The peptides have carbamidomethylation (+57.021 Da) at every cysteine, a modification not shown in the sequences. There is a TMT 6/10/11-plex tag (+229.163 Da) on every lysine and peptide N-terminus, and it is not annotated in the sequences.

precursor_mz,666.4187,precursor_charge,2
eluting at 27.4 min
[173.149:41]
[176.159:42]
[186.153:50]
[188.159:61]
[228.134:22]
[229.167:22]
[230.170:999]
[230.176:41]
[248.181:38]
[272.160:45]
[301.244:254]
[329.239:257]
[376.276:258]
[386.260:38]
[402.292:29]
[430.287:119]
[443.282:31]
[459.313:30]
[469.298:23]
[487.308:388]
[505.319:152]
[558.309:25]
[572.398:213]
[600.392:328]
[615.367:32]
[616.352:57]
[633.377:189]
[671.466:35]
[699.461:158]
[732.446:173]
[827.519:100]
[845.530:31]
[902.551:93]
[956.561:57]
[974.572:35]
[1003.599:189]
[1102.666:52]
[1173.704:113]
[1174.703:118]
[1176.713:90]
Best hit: VTGIVQEK
Estimated probability: 0.99
Could also be: none close
Modifications: only the fixed ones
Theoretical neutral mass: 1330.8226 Da
Precursor mass error: +0.2 ppm
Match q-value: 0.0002
Residues the ladder does not order: none
Ions assigned: int. VQ 228.134, whole tag 230.170, int. TGI 272.160, a1 301.244, b1 329.239, y1 376.276, a2 402.292, b2 430.287, a3 459.313, b3-H2O 469.298, b3 487.308, y2 505.319, a4 572.398, b4 600.392, y3-H2O 615.367, y3-NH3 616.352, y3 633.377, a5 671.466, b5 699.461, y4 732.446, b6 827.519, y5 845.530, y6 902.551, b7 956.561, y7 1003.599

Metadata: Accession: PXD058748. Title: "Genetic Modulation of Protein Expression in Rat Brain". Sampled organism(s): Rattus norvegicus. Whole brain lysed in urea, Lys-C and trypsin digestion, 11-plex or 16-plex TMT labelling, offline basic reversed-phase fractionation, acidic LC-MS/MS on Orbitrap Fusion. Experimental condition: material: whole brain. Digestion was done with trypsin. Tandem mass spectra were obtained on Orbitrap Fusion by means of HCD fragmentation.